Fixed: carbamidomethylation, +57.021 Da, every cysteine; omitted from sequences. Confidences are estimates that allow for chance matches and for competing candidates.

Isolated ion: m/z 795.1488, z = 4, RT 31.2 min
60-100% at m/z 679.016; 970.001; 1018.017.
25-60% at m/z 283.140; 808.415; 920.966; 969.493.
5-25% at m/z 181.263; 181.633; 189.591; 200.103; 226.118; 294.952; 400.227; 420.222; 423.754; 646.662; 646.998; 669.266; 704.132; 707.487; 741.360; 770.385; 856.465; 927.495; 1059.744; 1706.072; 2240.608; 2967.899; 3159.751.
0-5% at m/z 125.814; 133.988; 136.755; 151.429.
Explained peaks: {"400.227": "y3", "856.465": "y8", "927.495": "y9", "808.415": "y16++", "920.966": "y18++", "969.493": "y19++", "646.662": "y19+++", "1018.017": "y20++", "679.016": "y20+++", "200.103": "b2", "420.222": "y8-NH3++", "283.140": "b3-H2O", "226.118": "internal QP", "646.998": "y19+++ isotope", "970.001": "y19++ isotope"}
Best hit: AQTTAQASTPGQPPPQPQAPSHAAGQSALPQR as its M+1 isotope - strong
Modifications: none
Chemical formula: C134H214N44O46
Calculated mass: 3175.5759 Da
Protein's organism: Homo sapiens
Precursor neutral mass: 3176.566 Da (M+1 peak)
Order not fixed by the main ion series: A1-Q2, T3-Q12, P15-Q16, P17-A23, G25-L29, P30-R32

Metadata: Organism of origin: Homo sapiens. Proteolysis: trypsin. The fragmentation method was HCD.